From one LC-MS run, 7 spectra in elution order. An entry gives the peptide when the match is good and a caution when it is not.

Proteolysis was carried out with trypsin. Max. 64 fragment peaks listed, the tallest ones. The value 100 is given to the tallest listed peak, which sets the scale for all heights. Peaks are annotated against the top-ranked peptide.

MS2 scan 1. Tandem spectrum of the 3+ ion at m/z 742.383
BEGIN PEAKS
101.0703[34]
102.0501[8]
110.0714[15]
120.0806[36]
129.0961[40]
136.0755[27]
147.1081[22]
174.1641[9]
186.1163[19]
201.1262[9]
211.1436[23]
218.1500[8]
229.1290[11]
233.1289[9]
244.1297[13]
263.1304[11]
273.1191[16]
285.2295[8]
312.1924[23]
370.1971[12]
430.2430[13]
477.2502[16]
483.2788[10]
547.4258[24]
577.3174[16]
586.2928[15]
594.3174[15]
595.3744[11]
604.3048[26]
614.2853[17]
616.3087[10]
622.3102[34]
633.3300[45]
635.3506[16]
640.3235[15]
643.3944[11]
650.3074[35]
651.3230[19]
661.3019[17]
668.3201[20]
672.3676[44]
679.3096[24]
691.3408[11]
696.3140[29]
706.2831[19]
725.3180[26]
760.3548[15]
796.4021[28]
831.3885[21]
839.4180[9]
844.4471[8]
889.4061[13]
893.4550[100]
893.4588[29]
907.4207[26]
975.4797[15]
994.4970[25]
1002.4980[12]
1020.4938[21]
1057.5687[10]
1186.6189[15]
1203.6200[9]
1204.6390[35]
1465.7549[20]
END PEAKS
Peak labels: 477.2502 is y4, 796.4021 is y7 +YGV, 893.4550 is y8 +P, 994.4970 is y9 +T, 1204.6390 is y11 +PL, 273.1191 is b3 +SGQ, 691.3408 is b7, 907.4207 is b9 +TD, 1020.4938 is b10 +I, 616.3087 is y6-NH3, 1186.6189 is y11-H2O, 594.3174 is y11-NH3++, 889.4061 is b9-H2O, 1002.4980 is b10-H2O, 312.1924 is int PLT, 101.0703 is immonium Q, 120.0806 is immonium F, 136.0755 is immonium Y
Rank 1: SGQFTGLTDIPLTPYGVAQMK isolated at M+1, high, 90%

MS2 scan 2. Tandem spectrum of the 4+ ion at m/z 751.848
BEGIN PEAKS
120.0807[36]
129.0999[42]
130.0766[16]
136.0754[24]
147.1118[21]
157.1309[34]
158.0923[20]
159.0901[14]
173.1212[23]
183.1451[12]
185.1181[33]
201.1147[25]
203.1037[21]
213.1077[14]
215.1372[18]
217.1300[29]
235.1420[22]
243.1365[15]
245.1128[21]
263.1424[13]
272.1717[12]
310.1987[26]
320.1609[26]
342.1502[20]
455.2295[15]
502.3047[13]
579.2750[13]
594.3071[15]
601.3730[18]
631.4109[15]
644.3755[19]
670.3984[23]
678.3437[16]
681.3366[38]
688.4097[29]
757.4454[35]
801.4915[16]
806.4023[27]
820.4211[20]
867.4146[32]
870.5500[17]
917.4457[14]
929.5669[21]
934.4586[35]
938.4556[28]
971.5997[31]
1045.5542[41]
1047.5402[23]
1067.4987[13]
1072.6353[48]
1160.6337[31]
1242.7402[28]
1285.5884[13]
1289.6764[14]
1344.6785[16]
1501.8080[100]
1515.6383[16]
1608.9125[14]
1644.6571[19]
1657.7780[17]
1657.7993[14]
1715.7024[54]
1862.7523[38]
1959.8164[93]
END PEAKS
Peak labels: 147.1118 is y1 +K, 594.3071 is y4 +HFY, 681.3366 is y5 +S, 867.4146 is y6 +W, 938.4556 is y7 +A, 1067.4987 is y8 +E, 1285.5884 is y9 +W[Dioxidation], 1515.6383 is y11 +DD, 1644.6571 is y12 +E, 1715.7024 is y13 +A, 1862.7523 is y14 +F, 1959.8164 is y15 +P, 502.3047 is b4, 601.3730 is b5 +V, 688.4097 is b6 +S, 801.4915 is b7 +I, 1045.5542 is b9 +ED, 1289.6764 is b11 +PF, 670.3984 is b6-H2O, 120.0807 is immonium F, 136.0754 is immonium Y, 159.0901 is immonium W
Rank 1: KYPIVSIEDPFAEDDW[Dioxidation]EAWSHFYK, high, 90%

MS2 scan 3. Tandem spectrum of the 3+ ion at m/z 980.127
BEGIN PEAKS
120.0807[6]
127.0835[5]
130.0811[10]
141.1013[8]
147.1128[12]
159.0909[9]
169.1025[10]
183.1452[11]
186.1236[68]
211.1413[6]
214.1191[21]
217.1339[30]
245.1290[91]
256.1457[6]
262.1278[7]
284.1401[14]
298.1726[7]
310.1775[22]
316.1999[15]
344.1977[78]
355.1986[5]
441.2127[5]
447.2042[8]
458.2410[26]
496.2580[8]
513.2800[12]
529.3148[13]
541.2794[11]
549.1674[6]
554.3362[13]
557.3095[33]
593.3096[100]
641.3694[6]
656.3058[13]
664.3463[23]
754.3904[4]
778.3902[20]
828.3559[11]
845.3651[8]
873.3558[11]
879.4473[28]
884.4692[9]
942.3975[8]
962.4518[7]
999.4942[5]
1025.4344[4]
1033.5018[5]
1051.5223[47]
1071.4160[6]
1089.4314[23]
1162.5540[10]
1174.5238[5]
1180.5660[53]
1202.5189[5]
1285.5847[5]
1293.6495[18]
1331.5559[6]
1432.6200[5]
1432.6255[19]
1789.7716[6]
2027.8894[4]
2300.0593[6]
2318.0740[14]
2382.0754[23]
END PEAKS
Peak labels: 147.1128 is y1 +K, 310.1775 is y2 +Y, 496.2580 is y3 +W, 593.3096 is y4 +P, 664.3463 is y5 +A, 778.3902 is y6 +N, 1051.5223 is y9 +ATT, 1180.5660 is y10 +E, 1293.6495 is y11 +I, 2027.8894 is y17, 2382.0754 is y21, 214.1191 is b2 +NV, 458.2410 is b4 +PF, 557.3095 is b5 +V, 1162.5540 is y10-H2O, 2318.0740 is y21-CH4SO, 441.2127 is b4-NH3, 186.1236 is a2, 529.3148 is a5, 217.1339 is int PF-CO, 245.1290 is int PF, 256.1457 is int PW-CO, 284.1401 is int PW, 344.1977 is int VPF, 355.1986 is int PISG, 447.2042 is int PWY, 541.2794 is int PISGW, 554.3362 is int PFVPI, 641.3694 is int PFVPIS, 656.3058 is int PISGWN[Deamidated], 120.0807 is immonium F, 159.0909 is immonium W
Rank 1: NVPFVPISGWN[Deamidated]GDNM[Oxidation]IEATTNAPWYK, low, 60%; alternatively NVPFVPISGW[Oxidation]N[Deamidated]GDNMIEATTNAPWYK, very low, 10%; alternatively NVPFVP[Oxidation]ISGWN[Deamidated]GDNMIEATTNAPWYK, very low, 10%; alternatively NVPFVPISGWNGDN[Deamidated]M[Oxidation]IEATTNAPWYK, very low, 10%
Localization is not certain.

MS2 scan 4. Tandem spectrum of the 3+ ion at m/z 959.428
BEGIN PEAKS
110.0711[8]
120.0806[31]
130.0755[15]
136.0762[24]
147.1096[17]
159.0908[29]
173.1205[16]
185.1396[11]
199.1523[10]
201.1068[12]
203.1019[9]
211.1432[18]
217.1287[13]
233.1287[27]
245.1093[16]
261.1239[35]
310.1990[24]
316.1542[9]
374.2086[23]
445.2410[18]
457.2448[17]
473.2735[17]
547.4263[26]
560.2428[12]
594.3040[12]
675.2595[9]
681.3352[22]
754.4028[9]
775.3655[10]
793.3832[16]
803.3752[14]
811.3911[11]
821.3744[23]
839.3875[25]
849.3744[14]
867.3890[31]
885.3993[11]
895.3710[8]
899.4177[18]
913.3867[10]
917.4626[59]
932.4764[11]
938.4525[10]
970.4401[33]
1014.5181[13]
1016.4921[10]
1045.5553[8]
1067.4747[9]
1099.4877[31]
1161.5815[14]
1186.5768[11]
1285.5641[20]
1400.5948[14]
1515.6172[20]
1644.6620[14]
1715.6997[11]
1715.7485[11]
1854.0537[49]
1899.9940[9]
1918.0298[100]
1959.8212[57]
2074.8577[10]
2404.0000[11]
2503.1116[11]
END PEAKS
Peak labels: 457.2448 is y3 +FYK, 594.3040 is y4 +H, 681.3352 is y5 +S, 970.4401 is y7 +AW[Dioxidation], 1099.4877 is y8 +E, 1285.5641 is y9 +W, 1400.5948 is y10 +D, 1515.6172 is y11 +D, 1644.6620 is y12 +E, 1715.6997 is y13 +A, 1959.8212 is y15 +PF, 2074.8577 is y16 +D, 2404.0000 is y19 +SIE, 261.1239 is b2 +YP, 374.2086 is b3 +I, 473.2735 is b4 +V, 917.4626 is b8, 1014.5181 is b9 +P, 1161.5815 is b10 +F, 233.1287 is a2, 211.1432 is int PI, 675.2595 is int PFAEDD, 110.0711 is immonium H, 120.0806 is immonium F, 136.0762 is immonium Y, 159.0908 is immonium W
Rank 1: YPIVSIEDPFAEDDWEAW[Dioxidation]SHFYK, high, 90%

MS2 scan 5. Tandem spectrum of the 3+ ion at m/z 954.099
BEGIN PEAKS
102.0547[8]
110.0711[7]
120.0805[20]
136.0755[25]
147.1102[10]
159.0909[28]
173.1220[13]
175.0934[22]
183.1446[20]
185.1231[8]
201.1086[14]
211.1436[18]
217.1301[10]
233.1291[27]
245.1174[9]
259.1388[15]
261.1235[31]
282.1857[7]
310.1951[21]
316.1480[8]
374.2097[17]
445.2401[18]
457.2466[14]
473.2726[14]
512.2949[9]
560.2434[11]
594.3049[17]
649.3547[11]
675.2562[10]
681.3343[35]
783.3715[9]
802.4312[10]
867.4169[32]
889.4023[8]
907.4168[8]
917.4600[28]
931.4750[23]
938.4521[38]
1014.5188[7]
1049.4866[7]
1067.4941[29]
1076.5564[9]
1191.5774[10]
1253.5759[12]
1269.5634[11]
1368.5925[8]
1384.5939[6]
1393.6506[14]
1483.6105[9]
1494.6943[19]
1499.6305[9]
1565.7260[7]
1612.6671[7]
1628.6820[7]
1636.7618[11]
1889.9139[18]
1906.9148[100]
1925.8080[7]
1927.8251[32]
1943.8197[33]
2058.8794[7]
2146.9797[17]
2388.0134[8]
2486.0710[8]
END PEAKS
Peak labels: 147.1102 is y1 +K, 457.2466 is y3 +FY, 594.3049 is y4 +H, 681.3343 is y5 +S, 867.4169 is y6 +W, 938.4521 is y7 +A, 1067.4941 is y8 +E, 1253.5759 is y9 +W, 1368.5925 is y10 +D, 1483.6105 is y11 +D, 1612.6671 is y12 +E, 1943.8197 is y15 +P[Oxidation]FA, 2058.8794 is y16 +D, 2388.0134 is y19 +SIE, 261.1235 is b2 +YP, 374.2097 is b3 +I, 473.2726 is b4 +V, 802.4312 is b7 +SIE, 917.4600 is b8 +D, 1049.4866 is y8-H2O, 1925.8080 is y15-H2O, 233.1291 is a2, 211.1436 is int PI, 102.0547 is immonium E, 110.0711 is immonium H, 120.0805 is immonium F, 136.0755 is immonium Y, 159.0909 is immonium W
Rank 1: YPIVSIEDP[Oxidation]FAEDDWEAWSHFYK, very low, 35%; alternatively YPIVSIEDPFAEDDW[Oxidation]EAWSHFYK, very low, 35%
Localization is not certain.

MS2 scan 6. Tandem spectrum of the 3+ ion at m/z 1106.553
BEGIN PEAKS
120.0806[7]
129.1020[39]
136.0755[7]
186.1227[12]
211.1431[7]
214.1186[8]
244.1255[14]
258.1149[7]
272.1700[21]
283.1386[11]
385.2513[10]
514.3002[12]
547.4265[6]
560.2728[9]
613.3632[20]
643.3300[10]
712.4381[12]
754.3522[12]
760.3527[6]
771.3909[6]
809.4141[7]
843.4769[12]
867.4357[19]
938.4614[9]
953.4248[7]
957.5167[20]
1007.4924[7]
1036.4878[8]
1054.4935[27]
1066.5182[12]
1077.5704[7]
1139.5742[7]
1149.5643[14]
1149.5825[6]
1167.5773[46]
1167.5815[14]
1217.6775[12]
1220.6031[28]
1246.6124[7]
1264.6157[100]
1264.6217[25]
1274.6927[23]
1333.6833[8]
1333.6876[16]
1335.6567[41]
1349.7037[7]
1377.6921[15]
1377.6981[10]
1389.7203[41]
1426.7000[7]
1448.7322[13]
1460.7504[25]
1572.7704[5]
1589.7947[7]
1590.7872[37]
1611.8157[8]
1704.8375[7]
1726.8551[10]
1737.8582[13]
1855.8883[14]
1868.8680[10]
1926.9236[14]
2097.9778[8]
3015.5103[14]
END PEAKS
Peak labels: 272.1700 is y2 +PR, 385.2513 is y3 +I, 514.3002 is y4 +E, 613.3632 is y5 +V, 712.4381 is y6 +V, 843.4769 is y7 +M, 957.5167 is y8 +N, 1217.6775 is y10 +IF, 1274.6927 is y11 +G, 1389.7203 is y12 +N[Deamidated], 1460.7504 is y13 +A, 1589.7947 is y14 +E, 1704.8375 is y15 +D, 3015.5103 is y27, 1054.4935 is b10, 1167.5773 is b11 +I, 1264.6217 is b12 +P, 1377.6981 is b13 +L, 1611.8157 is b15 +YA, 1726.8551 is b16 +D, 1855.8883 is b17 +E, 1926.9236 is b18 +A, 1572.7704 is y14-NH3, 1066.5182 is y19-NH3++, 283.1386 is b3-H2O, 1036.4878 is b10-H2O, 1149.5643 is b11-H2O, 1246.6124 is b12-H2O, 186.1227 is int GK, 211.1431 is int IP, 560.2728 is int PLYAD, 120.0806 is immonium F, 136.0755 is immonium Y, 1590.7872 is y14 isotope
Rank 1: DGKPVSAFHDIPLYADEAN[Deamidated]GIFNMVVEIPR isolated at M+2, high, 90%

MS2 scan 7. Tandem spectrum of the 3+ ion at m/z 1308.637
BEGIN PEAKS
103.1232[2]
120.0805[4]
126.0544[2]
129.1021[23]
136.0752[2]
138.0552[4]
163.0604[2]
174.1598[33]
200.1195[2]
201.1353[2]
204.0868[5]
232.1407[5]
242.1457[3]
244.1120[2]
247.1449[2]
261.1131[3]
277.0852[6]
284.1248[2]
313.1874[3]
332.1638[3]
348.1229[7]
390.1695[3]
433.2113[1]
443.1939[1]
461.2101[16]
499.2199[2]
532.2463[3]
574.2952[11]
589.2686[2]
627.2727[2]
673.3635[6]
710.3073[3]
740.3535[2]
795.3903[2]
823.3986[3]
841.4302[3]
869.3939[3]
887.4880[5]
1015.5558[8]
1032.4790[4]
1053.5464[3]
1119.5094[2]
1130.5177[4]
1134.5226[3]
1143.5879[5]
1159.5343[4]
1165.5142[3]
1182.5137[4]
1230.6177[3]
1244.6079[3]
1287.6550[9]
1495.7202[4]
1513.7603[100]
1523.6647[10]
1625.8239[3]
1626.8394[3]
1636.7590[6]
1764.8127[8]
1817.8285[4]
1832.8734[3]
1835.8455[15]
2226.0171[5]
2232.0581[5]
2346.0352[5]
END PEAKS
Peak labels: 232.1407 is y2 +GR, 461.2101 is y5 +GGD, 574.2952 is y6 +I, 673.3635 is y7 +V, 887.4880 is y9 +TL, 1015.5558 is y11 +GA, 1287.6550 is y14 +GSQ, 1513.7603 is y16 +PE, 1626.8394 is y17 +I, 1143.5879 is y23++, 247.1449 is b2 +VF, 869.3939 is b7, 1523.6647 is b12, 1636.7590 is b13 +I, 1764.8127 is b14 +Q, 1835.8455 is b15 +A, 443.1939 is y5-H2O, 1817.8285 is b15-H2O, 2232.0581 is b19-CH4SO, 277.0852 is int M[Oxidation]E, 284.1248 is int PEG, 313.1874 is int IQA, 332.1638 is int AIM[Oxidation], 348.1229 is int M[Oxidation]EA, 390.1695 is int IM[Oxidation]E, 120.0805 is immonium F, 136.0752 is immonium Y
Rank 1: VFMEQPHYTENFIQAIM[Oxidation]EAIPEGSQGATLVIGGDGR isolated at M+2, high, 90%